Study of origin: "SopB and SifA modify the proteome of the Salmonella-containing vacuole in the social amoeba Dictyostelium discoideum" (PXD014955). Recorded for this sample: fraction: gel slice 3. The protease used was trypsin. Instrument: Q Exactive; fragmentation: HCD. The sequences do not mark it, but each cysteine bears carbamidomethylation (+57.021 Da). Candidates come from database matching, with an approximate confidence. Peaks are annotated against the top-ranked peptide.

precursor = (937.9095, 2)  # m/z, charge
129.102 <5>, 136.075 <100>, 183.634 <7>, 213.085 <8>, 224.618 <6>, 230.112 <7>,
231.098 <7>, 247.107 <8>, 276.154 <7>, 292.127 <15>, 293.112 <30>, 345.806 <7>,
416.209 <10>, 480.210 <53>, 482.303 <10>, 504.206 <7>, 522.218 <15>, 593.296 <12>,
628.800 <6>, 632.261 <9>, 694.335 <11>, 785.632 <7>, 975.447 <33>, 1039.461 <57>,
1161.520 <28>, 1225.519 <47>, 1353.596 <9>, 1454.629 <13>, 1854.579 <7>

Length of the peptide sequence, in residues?
A total of 16 residues.

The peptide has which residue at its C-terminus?
K = lysine.

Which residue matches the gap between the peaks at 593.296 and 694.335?
The gap is 101.039, which matches threonine (T), residue mass 101.048.

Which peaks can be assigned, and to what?
276.154,y2
480.210,y4
593.296,y5
694.335,y6
1039.461,y9
1225.519,y10
1353.596,y11
1454.629,y12
292.127,b3
522.218,b5
129.102,y1-H2O
416.209,y4-CH4SO
504.206,b5-H2O
632.261,b6-H2O
213.085,internal ET-H2O
230.112,internal TQ
231.098,internal ET
293.112,internal YE
136.075,imm(Y)

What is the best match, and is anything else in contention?
1) GAYETQWSEETIGM[Oxidation]EK (secure, 99%)